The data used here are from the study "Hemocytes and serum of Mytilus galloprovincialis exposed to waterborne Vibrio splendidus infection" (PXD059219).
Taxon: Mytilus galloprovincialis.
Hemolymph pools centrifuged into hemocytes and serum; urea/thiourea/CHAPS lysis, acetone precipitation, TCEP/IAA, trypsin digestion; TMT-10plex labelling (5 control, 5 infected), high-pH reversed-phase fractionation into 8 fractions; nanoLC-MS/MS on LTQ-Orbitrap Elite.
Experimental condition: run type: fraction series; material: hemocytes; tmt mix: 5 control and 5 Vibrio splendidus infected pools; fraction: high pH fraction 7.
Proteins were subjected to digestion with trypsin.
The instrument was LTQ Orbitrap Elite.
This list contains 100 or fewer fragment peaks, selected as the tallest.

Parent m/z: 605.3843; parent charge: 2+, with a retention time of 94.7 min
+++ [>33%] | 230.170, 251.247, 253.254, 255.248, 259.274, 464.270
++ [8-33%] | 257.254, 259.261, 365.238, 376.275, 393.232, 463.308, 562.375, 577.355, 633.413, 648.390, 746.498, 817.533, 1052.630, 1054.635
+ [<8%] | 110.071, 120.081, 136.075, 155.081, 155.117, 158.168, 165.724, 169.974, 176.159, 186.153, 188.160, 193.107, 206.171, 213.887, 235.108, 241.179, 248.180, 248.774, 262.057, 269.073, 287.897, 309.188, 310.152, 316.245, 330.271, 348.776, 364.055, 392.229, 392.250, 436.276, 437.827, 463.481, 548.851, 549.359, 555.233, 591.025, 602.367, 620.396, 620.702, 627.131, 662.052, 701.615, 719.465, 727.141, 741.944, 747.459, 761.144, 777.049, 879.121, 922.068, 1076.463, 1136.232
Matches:
1. (tmt)-YAIAVSK(tmt) (confidence 0.99)
Molecular formula: C51[13C]8H98N10[15N]2O14; Calculated mass: 1208.7535 Da; Precursor mass error: +0.5 ppm; Intensity explained: 40%; Cleavages seen: 6 of 6; Neutral mass: 1208.754 Da; Cleavage: one end was not made by the enzyme; Order not shown by the fragments: none
Peak identities: imm(Y) at 136.075 | whole tag at 230.170 | a_1 at 365.238 | y_1 at 376.275 | b_1 at 393.232 | a_2 at 436.276 | y_2 at 463.308 | b_2 at 464.270 | a_3 at 549.359 | y_3 at 562.375 | b_3 at 577.355 | a_4 at 620.396 | y_4 at 633.413 | b_4 at 648.390 | a_5 at 719.465 | y_5 at 746.498 | b_5 at 747.459 | y_6 at 817.533